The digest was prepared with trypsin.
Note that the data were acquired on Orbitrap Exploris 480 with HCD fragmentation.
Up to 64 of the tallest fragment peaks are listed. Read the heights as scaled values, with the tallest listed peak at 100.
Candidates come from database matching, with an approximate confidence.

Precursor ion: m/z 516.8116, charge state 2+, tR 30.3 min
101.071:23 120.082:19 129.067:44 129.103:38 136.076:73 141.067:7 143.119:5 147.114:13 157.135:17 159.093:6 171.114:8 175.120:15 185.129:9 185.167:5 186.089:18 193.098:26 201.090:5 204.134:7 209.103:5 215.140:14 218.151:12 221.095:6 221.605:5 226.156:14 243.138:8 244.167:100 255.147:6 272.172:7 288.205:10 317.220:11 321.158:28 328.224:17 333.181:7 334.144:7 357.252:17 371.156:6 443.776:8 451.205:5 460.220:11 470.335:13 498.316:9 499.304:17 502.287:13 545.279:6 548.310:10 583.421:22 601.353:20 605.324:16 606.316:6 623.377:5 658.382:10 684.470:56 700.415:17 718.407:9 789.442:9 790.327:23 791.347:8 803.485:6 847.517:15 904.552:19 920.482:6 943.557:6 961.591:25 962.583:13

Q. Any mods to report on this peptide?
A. No reportable modification.

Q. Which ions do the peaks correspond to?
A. 147.114: y1 +K, 244.167: y2 +P, 357.252: y3 +L, 470.335: y4 +L, 583.421: y5 +L, 684.470: y6 +T, 904.552: y8 +GY, 129.067: b2 +AG, 186.089: b3 +G, 129.103: y1-H2O, 226.156: y2-H2O, 443.776: y8-H2O++, 943.557: y9-H2O, 545.279: b6-H2O, 101.071: a2, 193.098: int GY-CO, 215.140: int TL, 221.095: int GY, 328.224: int TLL, 136.076: immonium Y

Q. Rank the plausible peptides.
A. AGGYTLLLPK, probability 99%

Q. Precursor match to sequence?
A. Compared with the calculated m/z (516.8080), the error amounts to +6.9 ppm.